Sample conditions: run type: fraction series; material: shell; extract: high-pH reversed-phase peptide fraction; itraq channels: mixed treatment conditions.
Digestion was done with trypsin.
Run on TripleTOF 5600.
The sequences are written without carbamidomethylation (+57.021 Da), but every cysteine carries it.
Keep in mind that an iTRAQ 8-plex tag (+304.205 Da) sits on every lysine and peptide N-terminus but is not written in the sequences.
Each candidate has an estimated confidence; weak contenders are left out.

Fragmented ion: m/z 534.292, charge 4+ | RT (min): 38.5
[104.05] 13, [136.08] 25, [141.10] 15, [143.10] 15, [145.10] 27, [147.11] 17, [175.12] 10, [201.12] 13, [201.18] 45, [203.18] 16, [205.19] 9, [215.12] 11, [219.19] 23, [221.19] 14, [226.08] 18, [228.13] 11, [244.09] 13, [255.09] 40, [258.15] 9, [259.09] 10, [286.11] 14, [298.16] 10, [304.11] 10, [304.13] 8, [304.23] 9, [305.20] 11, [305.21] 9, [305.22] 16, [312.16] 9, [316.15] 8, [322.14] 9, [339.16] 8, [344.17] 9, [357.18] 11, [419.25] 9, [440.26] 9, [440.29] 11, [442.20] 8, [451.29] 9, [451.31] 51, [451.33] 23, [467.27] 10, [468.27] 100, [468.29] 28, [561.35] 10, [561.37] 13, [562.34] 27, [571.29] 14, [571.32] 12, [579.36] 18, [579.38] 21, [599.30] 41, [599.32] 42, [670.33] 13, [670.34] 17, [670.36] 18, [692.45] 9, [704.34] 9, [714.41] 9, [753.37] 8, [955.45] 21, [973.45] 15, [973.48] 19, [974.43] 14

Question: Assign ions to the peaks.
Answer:
451.31: y1 +K
579.38: y2 +Q
692.45: y3 +L
468.27: b1 +Y
599.32: b2 +M
670.34: b3 +A
973.45: b6 +TSD
562.34: y2-NH3
955.45: b6-H2O
571.32: a2
316.15: SDL internal
104.05: imm M
136.08: imm Y
305.21: tag ion

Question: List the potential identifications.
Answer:
* YMATSDLLNELQK | secure